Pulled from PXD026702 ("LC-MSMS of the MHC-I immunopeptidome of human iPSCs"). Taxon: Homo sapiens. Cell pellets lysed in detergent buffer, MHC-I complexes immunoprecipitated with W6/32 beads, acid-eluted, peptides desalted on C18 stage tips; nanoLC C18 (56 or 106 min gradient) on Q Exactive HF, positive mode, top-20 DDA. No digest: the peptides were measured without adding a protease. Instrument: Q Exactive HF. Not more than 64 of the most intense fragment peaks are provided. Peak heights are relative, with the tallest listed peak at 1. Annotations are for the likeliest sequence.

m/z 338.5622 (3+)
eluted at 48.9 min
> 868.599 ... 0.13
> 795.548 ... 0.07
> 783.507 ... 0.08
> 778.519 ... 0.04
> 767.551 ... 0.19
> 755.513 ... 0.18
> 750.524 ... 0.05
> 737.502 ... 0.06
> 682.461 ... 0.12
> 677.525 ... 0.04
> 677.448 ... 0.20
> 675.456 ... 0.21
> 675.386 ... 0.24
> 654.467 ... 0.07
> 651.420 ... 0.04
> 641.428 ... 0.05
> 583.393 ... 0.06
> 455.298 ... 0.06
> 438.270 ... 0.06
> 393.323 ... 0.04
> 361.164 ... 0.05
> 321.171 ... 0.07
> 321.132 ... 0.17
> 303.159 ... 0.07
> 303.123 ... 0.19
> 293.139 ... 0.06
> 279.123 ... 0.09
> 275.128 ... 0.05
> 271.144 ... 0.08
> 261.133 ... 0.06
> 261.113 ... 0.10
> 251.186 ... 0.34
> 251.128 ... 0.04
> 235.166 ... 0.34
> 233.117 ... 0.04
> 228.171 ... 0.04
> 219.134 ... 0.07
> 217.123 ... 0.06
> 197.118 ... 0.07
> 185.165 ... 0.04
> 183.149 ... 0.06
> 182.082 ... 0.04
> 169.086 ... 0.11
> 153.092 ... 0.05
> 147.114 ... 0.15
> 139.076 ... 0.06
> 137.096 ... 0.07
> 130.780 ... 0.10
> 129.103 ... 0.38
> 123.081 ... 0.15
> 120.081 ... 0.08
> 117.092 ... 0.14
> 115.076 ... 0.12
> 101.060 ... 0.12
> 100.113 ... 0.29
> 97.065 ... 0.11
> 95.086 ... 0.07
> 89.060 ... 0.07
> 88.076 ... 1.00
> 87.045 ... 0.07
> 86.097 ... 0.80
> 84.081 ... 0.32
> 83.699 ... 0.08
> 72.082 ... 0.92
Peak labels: 72.082 = imm V, 84.081 = imm K-NH3, 86.097 = imm L/I, 219.134 = y2+, 228.171 = b2+, 438.270 = b4-NH3+, 455.298 = b4+, 583.393 = b5+, 654.467 = a6+, 682.461 = b6+, 767.551 = a7+, 778.519 = b7-NH3+, 795.548 = b7+
Call: KVLNKVITV
Confidence in the match: 0.99
Elemental formula: C47H88N12O12
Theoretical neutral mass: 1012.6645 Da
Intensity explained: 30%
Cleavages seen: 5 of 8
Organism: Homo sapiens
Precursor neutral mass: 1012.665 Da
Residues the ladder does not order: K1-V2, L3-N4, T8-V9